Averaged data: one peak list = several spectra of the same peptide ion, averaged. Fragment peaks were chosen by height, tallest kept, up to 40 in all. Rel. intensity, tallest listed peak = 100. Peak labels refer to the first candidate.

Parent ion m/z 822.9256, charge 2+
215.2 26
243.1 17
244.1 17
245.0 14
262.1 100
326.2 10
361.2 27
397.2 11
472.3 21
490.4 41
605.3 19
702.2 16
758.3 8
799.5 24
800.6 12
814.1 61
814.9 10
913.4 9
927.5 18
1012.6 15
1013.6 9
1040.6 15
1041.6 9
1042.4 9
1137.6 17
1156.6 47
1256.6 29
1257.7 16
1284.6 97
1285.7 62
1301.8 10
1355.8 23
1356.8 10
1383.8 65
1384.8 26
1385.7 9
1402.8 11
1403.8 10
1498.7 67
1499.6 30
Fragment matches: {"215.2": "a2", "243.1": "b2", "262.1": "y2", "326.2": "b3-H2O", "361.2": "y3", "397.2": "b4-H2O", "472.3": "y4-H2O or y8-H2O^2", "490.4": "y4", "605.3": "y5", "702.2": "y12^2", "758.3": "y13^2", "799.5": "b7", "800.6": "b7 13C", "814.1": "p-H2O^2", "927.5": "b8", "1012.6": "a9", "1040.6": "b9", "1041.6": "b9 13C", "1137.6": "b10-H2O", "1284.6": "b11", "1285.7": "b11 13C", "1301.8": "y11", "1355.8": "a12", "1383.8": "b12", "1384.8": "b12 13C", "1402.8": "y12", "1403.8": "y12 13C", "1498.7": "b13", "1499.6": "b13 13C"}
Possible identities:
* ELTALRDQIDEVDK - 0.99
PTMs: none
Molecular formula: C69H117N19O27
Calculated mass: 1643.8366 Da
Source protein: T-protein (tyrA, P07023)
Location: 4-17
Protein's organism: Escherichia coli
Order not fixed by the main ion series: A4-D7

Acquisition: Organism: Escherichia coli. The fragmentation method was HCD. Fragment m/z values are accurate only to about 0.5.